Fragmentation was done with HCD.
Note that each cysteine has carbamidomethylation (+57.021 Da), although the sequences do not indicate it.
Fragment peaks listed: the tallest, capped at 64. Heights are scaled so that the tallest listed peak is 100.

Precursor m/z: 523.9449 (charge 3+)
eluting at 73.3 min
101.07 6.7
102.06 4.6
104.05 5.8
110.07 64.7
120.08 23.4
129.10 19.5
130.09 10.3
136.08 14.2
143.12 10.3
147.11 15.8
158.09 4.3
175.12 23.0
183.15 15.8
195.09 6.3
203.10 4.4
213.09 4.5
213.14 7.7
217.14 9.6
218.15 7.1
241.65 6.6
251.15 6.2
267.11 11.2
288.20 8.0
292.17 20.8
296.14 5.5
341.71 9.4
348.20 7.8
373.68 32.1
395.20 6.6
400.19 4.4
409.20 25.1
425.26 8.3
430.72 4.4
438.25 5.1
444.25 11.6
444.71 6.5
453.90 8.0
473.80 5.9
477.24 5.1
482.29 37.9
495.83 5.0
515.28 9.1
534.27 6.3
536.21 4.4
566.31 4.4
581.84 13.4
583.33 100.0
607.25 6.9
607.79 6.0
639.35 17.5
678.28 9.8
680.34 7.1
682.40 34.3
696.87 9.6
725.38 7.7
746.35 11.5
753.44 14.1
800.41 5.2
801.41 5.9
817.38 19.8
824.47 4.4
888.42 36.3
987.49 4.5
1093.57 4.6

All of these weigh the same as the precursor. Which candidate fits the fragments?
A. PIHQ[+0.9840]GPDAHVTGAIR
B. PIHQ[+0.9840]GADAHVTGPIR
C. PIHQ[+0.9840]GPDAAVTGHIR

C
Matched b and y ions by option: 13 for A, 7 for B and 24 for C.

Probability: 0.99
Fragment annotation: [(583.33, "y5+"), (110.07, "imm(H)"), (482.29, "y4+"), (888.42, "b9+"), (682.40, "y6+"), (373.68, "b7++"), (409.20, "b8++"), (175.12, "y1+"), (292.17, "y5++"), (817.38, "b8+"), (183.15, "a2+"), (753.44, "y7+"), (746.35, "b7+"), (267.11, "internal HQ[+0.9840]"), (341.71, "y6++"), (425.26, "y3+"), (288.20, "y2+"), (453.90, "y13+++"), (348.20, "b3+"), (213.14, "y3++"), (680.34, "y13++"), (241.65, "y4++"), (444.71, "b9++"), (534.27, "b5+"), (195.09, "internal GH"), (251.15, "internal IH"), (296.14, "internal TGH"), (477.24, "b4+"), (1093.57, "y11+"), (987.49, "b10+"), (213.09, "internal PD"), (400.19, "b8-H2O++"), (566.31, "y5-NH3+"), (824.47, "y8+"), (158.09, "y1-NH3+")]